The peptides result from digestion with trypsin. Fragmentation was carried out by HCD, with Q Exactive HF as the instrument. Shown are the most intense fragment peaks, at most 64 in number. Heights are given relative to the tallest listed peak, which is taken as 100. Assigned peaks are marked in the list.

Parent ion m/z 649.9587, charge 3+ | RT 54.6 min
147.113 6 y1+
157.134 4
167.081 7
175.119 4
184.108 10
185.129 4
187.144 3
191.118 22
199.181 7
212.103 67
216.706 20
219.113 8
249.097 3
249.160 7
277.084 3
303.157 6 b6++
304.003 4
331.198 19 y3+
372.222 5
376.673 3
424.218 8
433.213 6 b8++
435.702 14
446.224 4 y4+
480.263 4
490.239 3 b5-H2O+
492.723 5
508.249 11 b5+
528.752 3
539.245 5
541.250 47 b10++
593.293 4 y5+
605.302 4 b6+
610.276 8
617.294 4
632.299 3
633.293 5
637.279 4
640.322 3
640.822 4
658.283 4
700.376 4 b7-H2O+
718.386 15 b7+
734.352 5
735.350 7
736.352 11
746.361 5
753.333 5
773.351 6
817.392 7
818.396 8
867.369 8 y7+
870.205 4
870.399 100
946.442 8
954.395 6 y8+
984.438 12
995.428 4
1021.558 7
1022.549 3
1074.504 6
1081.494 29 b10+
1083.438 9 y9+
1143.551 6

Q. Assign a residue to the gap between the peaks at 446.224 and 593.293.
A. Here the gap is 147.069, a match for phenylalanine (F) with its residue mass of 147.068.

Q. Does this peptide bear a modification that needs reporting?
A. Yes, it is modified: oxidation on M8 and carbamidomethylation on C12.

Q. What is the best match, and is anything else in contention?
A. EAHGLPIM[Oxidation]ESNC[Carbamidomethyl]FDPSK
How sure: 0.99
Likely co-fragmented peptide: AFPNPYADYNK, 2+, precursor 650.30. Ions: 219.113 [b2+] | 424.218 [y3+] | 539.245 [y4+] | 870.399 [y7+] | 984.438 [y8+]